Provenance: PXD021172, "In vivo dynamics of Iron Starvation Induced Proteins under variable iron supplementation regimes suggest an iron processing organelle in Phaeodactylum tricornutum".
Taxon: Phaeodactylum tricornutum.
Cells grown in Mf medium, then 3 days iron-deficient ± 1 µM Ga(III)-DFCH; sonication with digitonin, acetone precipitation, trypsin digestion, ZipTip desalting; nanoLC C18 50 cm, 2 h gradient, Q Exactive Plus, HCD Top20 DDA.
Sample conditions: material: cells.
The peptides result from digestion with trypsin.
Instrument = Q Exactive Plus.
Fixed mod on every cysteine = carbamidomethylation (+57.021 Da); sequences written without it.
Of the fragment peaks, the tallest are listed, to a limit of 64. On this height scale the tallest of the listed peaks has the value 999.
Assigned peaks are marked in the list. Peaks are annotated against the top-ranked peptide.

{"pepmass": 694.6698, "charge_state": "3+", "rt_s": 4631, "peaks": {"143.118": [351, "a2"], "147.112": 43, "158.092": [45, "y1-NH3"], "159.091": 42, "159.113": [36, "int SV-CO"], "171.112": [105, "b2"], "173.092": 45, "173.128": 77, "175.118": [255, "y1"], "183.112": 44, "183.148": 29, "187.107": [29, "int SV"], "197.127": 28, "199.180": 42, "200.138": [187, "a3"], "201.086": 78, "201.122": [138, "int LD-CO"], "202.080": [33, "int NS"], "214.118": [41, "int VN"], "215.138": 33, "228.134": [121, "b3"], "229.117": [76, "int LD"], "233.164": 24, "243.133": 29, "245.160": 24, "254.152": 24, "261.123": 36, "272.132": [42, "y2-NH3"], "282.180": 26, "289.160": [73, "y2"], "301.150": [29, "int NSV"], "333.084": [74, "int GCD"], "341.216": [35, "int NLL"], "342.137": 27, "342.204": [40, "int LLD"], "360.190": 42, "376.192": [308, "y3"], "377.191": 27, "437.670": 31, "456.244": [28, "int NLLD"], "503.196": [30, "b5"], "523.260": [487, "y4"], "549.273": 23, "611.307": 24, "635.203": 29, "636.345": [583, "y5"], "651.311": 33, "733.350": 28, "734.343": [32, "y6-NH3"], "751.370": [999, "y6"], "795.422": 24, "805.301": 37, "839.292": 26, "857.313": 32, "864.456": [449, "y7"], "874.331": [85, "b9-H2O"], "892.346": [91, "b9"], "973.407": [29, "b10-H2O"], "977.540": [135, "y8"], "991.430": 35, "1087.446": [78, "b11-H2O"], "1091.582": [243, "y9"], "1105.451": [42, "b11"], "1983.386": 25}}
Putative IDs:
- GIGCDSTNSVNLLDLFSNR | near certain
Modified residues: only the fixed ones; Share of listed intensity explained: 83%; Measured neutral mass: 2080.988 Da